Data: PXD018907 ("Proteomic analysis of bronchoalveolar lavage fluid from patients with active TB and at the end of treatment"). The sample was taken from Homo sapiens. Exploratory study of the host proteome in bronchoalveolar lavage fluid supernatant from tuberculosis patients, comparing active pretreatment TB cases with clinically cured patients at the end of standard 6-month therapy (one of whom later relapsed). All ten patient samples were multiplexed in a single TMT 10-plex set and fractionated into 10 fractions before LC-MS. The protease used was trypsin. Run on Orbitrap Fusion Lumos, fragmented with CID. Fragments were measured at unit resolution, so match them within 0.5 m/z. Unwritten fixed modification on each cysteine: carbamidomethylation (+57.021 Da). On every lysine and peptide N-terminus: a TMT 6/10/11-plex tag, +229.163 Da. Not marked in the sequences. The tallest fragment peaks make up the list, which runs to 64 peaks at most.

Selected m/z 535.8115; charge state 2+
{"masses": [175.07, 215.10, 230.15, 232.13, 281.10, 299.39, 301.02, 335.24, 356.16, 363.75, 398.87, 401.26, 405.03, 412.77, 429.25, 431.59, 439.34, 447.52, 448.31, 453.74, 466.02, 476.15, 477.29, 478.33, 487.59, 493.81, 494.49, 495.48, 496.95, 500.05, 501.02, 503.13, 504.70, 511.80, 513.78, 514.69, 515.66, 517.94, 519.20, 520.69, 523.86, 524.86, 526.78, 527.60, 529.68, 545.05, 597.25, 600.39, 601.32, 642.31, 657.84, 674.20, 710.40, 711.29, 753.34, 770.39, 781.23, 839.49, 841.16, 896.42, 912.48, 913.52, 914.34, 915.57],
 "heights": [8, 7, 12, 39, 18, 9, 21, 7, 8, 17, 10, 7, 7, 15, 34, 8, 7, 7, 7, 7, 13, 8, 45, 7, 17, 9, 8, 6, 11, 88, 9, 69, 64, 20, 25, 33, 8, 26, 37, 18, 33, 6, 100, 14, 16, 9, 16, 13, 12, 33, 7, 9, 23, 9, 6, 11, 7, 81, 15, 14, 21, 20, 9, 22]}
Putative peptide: AQPALEGR
Probability correct: 99%
Precursor error: +0.1 ppm
Explained intensity: 30%
Bonds covered: 6 of 7
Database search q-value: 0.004
Neutral mass: 1069.608 Da
Residues whose order the peaks leave open: P3-A4
Explained peaks: 526.78 = precursor-H2O++ | 839.49 = b6 | 232.13 = y2 | 429.25 = b2 | 642.31 = y6 | 710.40 = b5 | 597.25 = b4 | 896.42 = b7 | 770.39 = y7 | 711.29 = b5 13C | 175.07 = y1 | 401.26 = a2 | 215.10 = y2-NH3 | 753.34 = y7-NH3